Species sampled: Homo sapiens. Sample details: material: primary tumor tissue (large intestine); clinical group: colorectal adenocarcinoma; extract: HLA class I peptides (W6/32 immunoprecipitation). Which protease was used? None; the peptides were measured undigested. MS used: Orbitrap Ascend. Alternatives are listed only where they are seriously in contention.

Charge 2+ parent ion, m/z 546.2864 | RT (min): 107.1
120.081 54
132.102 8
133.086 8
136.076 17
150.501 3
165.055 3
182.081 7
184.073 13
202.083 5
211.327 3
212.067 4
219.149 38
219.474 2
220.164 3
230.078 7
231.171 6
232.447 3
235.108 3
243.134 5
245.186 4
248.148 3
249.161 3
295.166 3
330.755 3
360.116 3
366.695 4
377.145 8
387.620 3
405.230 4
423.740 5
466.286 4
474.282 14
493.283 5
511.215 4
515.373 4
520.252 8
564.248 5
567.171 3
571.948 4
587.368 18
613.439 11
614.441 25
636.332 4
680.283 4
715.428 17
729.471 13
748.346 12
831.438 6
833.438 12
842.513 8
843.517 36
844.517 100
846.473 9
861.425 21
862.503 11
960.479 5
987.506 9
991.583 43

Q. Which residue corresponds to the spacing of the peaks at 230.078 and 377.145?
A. They sit 147.067 apart, and that matches phenylalanine (F) (residue mass 147.068).

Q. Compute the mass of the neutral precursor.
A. First m/z − 1.00728, then × 2: 1090.558 Da.

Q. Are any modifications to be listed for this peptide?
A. No, there is none to report.

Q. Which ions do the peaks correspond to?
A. 132.102 is y1 +L, 474.282 is y3 +WR, 587.368 is y4 +I, 715.428 is y5 +Q, 862.503 is y6 +F, 230.078 is b2 +ND, 377.145 is b3 +F, 960.479 is b7, 212.067 is b2-H2O, 360.116 is b3-NH3, 202.083 is a2, 120.081 is imm(F)

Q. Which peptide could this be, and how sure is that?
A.
1. NDFQIWRL | 99%